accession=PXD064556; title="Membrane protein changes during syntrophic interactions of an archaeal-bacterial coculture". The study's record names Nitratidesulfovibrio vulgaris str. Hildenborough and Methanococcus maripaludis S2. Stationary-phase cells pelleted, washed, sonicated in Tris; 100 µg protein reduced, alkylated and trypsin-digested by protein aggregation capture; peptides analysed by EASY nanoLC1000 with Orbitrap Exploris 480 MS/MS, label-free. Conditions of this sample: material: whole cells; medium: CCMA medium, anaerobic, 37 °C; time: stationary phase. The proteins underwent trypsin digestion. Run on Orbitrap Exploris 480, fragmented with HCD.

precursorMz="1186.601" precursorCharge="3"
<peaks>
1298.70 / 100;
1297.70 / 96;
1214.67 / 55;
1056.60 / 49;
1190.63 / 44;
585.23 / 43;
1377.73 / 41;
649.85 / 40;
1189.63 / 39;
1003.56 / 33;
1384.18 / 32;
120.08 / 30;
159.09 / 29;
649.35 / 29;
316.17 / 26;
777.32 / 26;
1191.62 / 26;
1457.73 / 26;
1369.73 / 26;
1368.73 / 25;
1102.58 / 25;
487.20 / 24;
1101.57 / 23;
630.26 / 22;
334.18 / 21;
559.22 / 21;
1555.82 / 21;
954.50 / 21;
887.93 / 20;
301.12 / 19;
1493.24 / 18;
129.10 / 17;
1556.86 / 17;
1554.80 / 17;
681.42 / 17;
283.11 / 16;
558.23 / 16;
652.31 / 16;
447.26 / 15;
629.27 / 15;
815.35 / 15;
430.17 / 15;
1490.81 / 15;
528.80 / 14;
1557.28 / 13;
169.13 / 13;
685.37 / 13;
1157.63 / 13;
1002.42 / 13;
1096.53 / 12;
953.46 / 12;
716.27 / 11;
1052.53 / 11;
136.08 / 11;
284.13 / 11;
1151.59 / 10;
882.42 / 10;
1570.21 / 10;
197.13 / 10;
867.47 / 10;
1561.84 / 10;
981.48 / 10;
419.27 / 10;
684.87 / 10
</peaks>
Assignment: FSVIVDDKVWPGEWDMVWAPVFSADGAHVAVK
Confidence: probable, 90%
Mods: none; Chemical formula: C168H241N39O45S; Explained intensity: 52%; Backbone bonds with an ion: 11 of 31; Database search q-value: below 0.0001; From protein: Uncharacterized protein (DVU_0266, Q72FE8); Protein's organism: Nitratidesulfovibrio vulgaris; Order not fixed by the main ion series: F1-V3, V5-V9, P11-V17, P20-V21, A24-D25, G26-K32
Labelled peaks:
681.42  y7+
867.47  y9+
954.50  y10+
1101.57  y11+
1297.70  y13+
649.35  y13++
1368.73  y14+
684.87  y14++
1554.80  y15+
334.18  b3+
447.26  b4+
1003.56  b9+
1189.63  b10+
129.10  y1-H2O+
316.17  b3-H2O+
419.27  a4+
284.13  int. PGE
585.23  int. PGEWD
120.08  imm F
159.09  imm W
649.85  y13++ iso1
685.37  y14++ iso1
1102.58  y11+ iso1
1190.63  b10+ iso1
1298.70  y13+ iso1
1369.73  y14+ iso1
Probable second peptide in the scan: EGNFGAAFGNVDENMLEGFALYGTPEEVVEKVK [z=3] - b3+ 301.12, y9+ 1056.60, y11+ 1214.67, y12+ 1377.73